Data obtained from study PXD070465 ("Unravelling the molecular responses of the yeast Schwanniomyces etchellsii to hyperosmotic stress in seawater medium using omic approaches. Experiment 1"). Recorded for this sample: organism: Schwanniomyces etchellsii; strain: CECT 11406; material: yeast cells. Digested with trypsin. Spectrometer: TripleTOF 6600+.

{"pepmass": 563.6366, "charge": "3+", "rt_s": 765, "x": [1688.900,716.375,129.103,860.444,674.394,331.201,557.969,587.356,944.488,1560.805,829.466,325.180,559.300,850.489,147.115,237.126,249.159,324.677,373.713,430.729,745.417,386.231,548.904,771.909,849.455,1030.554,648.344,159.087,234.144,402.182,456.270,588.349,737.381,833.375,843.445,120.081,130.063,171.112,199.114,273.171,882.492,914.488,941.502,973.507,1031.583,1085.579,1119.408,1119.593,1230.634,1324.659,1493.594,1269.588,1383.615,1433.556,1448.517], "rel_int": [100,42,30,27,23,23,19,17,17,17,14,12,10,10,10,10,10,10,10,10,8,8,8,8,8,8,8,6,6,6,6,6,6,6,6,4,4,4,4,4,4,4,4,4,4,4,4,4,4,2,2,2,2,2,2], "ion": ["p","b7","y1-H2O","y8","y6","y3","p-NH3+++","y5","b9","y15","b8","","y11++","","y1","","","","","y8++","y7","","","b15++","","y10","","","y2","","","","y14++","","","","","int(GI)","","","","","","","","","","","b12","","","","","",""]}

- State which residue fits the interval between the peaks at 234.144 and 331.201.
  With a residue mass of 97.053, proline (P) matches the gap of 97.057.

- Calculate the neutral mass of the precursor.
  1687.888 Da, which is the difference m/z − 1.00728 multiplied by 3.

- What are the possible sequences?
  1. KSGIWSGIDASQKPSK (very high)

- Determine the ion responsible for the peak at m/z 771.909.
  The m/z 771.909 peak is b15++, meaning the first 15 residues (KSGIWSGIDASQKPS), charge 2+.